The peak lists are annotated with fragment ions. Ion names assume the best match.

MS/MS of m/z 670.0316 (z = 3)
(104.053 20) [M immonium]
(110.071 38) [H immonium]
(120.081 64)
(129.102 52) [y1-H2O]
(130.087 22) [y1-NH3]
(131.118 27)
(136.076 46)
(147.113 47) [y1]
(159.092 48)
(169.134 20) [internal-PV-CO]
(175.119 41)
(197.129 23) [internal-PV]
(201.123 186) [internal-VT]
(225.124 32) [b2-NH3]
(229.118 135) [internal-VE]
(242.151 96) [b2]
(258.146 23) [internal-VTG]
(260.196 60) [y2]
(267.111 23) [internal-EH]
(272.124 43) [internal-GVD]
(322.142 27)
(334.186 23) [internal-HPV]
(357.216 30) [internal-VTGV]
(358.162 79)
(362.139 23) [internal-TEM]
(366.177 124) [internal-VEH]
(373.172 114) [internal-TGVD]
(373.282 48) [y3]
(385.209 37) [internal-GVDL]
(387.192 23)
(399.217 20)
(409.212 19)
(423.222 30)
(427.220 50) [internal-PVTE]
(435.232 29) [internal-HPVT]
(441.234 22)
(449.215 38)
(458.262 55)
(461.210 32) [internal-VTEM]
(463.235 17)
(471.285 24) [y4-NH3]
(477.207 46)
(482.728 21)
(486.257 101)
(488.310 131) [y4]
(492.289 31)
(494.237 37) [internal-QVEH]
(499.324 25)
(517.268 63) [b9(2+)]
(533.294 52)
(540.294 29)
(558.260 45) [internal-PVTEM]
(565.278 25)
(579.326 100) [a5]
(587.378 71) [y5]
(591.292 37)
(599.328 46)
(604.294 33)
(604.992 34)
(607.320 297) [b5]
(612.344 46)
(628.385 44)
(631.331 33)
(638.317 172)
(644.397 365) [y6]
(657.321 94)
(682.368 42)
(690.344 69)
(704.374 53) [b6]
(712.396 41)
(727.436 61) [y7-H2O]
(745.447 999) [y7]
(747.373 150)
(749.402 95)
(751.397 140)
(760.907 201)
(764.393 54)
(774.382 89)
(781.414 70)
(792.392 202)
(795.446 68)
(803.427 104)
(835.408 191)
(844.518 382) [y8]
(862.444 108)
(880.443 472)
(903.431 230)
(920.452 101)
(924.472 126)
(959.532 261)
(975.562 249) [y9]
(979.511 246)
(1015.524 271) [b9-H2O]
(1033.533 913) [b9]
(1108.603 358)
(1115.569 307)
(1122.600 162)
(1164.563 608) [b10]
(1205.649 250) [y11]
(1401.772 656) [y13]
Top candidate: IQVEHPVTEMVTGVDLIK (secure)
Formula: C89H150N22O28S; Share of listed intensity explained: 57%; Bond coverage: 13 of 17; From protein: Biotin carboxylase (PPAR00522_LOCUS12095, A0A7S0YER7); Residues: 332-349; Measured neutral mass: 2007.073 Da

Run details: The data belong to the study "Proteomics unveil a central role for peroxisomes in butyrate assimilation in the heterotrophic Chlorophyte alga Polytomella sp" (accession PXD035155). Sample origin: Polytomella sp. SAG 198.80. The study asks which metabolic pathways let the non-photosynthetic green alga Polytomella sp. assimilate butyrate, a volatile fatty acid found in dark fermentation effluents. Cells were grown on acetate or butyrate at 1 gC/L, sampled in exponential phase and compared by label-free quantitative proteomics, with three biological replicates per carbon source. Enzymatic digestion was performed using trypsin. What were the spectra measured on? Q Exactive HF.